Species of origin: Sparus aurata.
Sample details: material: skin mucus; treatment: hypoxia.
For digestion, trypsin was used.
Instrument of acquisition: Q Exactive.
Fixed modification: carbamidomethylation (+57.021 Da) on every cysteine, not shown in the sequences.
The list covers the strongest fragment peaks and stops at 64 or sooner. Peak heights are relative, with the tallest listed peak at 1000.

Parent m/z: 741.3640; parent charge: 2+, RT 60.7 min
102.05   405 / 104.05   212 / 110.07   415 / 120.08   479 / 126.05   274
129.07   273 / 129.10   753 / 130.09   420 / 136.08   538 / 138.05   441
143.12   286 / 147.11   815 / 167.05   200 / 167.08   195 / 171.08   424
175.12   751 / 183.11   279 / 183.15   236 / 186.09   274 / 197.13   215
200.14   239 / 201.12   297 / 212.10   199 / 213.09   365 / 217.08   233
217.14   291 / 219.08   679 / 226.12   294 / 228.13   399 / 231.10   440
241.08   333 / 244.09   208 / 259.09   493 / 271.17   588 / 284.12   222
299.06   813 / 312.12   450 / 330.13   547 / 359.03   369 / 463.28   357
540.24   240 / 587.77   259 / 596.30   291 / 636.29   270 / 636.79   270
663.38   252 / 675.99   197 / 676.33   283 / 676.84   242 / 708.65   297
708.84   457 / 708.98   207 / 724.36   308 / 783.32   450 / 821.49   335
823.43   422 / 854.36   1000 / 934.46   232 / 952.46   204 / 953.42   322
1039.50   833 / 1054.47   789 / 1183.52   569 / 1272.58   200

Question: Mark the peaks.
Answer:
  147.11 y1
  596.30 y5
  724.36 y6
  823.43 y7
  952.46 y8
  1039.50 y9
  676.84 y12++
  259.09 b2
  330.13 b3
  129.10 y1-H2O
  130.09 y1-NH3
  934.46 y8-H2O
  241.08 b2-H2O
  312.12 b3-H2O
  102.05 a1
  231.10 a2
  120.08 immonium F

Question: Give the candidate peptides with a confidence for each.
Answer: EEALSEVQTSNFK
How sure: strong
Also possible: nothing close
Likely co-fragmented peptide: AGGIETVANEYSDR (2+, m/z 741.34): b2 129.07, y1 175.12, b3 186.09, y4 540.24, y6 783.32, y7 854.36, y9 1054.47, y10 1183.52